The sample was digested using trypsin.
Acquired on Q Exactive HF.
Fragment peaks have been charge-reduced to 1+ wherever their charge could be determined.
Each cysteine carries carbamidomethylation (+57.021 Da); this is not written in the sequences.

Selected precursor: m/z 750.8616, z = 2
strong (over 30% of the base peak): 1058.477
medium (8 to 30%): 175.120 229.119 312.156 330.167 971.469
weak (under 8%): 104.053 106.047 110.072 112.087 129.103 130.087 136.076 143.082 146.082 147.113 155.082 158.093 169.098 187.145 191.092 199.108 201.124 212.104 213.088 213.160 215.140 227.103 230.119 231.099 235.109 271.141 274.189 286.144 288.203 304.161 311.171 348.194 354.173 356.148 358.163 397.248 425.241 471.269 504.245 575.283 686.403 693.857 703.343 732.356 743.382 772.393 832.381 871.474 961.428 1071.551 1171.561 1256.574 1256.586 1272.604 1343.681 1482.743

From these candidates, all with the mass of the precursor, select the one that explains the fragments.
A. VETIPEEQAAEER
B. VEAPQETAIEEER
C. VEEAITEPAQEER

VETIPEEQAAEER (A).

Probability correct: 99%
Labelled peaks:
y(1)	175.120
y(2)	304.161
y(4)	504.245
y(5)	575.283
y(6)	703.343
y(7)	832.381
y(8)	961.428
y(9)	1058.477
y(10)	1171.561
y(11)	1272.604
b(2)	229.119
b(3)	330.167
y(1)-NH3	158.093
b(3)-H2O	312.156
b(4)-H2O	425.241
a(2)	201.124
int AA	143.082
int TI-CO	187.145
int PE-CO	199.108
int ET-H2O	213.088
int TI	215.140
int PE	227.103
int ET	231.099
int QAA	271.141
int PEE	356.148
immonium R-NH3	112.087